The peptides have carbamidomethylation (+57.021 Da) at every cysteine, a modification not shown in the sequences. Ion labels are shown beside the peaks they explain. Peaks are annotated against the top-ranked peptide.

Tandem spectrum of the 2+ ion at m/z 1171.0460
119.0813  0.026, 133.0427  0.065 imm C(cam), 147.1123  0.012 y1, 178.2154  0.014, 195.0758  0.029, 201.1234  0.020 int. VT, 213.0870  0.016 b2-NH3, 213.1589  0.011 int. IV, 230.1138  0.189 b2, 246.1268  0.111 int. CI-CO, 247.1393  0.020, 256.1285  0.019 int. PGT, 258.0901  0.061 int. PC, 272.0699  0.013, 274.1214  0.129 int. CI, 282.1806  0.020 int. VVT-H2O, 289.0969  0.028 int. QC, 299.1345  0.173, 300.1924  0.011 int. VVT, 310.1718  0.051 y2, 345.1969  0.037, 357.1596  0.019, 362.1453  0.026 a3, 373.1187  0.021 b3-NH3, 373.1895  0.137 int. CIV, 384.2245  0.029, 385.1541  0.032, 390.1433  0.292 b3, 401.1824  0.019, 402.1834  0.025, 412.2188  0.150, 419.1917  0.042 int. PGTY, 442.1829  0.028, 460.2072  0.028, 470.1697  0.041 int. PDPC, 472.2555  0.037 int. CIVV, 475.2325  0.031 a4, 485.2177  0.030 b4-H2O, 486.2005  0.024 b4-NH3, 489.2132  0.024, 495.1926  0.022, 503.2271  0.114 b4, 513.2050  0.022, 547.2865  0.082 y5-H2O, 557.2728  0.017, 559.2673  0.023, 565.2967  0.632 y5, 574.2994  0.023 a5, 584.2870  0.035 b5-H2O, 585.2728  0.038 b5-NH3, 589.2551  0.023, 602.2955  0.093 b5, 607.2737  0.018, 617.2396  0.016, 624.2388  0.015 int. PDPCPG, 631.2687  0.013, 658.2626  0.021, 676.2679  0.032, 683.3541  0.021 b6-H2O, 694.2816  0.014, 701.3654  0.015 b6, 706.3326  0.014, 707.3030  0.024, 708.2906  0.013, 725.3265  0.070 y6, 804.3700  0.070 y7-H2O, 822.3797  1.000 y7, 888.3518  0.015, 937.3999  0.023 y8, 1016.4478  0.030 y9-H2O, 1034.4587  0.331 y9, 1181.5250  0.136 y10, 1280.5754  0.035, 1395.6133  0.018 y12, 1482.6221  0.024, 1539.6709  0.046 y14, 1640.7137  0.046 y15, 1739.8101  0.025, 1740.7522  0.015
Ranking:
#1 TQCIVVTGSDVFPDPCPGTYK (confidence 99%)
Mods: only the fixed ones | Intensity explained: 80% | Backbone bonds with an ion: 15 of 20 | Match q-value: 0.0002 | Measured neutral mass: 2340.077 Da | Stretches of unproven order: T1-Q2, G8-S9, D10-V11, P17-T19

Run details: Digest: trypsin. The data come from Orbitrap Fusion Lumos.